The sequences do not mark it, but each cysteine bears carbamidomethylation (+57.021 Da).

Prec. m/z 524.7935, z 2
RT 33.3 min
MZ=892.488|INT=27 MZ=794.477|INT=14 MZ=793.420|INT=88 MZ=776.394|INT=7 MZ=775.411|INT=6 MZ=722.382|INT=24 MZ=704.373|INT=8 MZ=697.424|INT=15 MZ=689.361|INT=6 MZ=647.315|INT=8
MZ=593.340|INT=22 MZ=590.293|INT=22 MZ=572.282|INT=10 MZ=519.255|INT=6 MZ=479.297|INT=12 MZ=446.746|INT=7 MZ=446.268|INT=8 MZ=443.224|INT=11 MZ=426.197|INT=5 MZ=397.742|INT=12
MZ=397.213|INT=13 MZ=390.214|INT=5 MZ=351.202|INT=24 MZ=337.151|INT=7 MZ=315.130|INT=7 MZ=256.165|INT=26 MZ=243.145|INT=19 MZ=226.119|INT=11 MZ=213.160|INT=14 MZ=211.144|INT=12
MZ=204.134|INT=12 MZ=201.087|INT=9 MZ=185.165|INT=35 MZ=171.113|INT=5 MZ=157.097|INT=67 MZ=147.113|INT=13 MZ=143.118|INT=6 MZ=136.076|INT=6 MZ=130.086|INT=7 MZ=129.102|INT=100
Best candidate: (carb)-LVAENKFGK
Match confidence: 0.99
Chemical formula: C47H77N13O14; Calculated monoisotopic mass: 1047.5713 Da; Observed mass: 1047.572 Da
What each peak is: {"129.102": "a1", "793.420": "y7", "157.097": "b1", "892.488": "y8", "256.165": "b2", "351.202": "y3", "722.382": "y6", "593.340": "y5", "243.145": "int NK", "397.213": "y7²⁺", "147.113": "y1", "479.297": "y4", "204.134": "y2", "443.224": "b8-NH3²⁺", "201.087": "int AE", "704.373": "y6-H2O", "130.086": "y1-NH3", "446.746": "y8²⁺", "315.130": "int AEN", "776.394": "y7-NH3", "775.411": "y7-H2O", "519.255": "int ENKF", "143.118": "int VA-CO", "171.113": "int VA", "390.214": "int NKF"}

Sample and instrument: Origin (species): Homo sapiens. Experimental condition: clinical group: histologically normal; time: fetal; material: testis; extract: basic reversed-phase peptide fractionation; method: basic reversed-phase fractionation, LTQ Orbitrap Elite; fraction: 19. Proteolytic enzyme: trypsin. Fragmentation by HCD.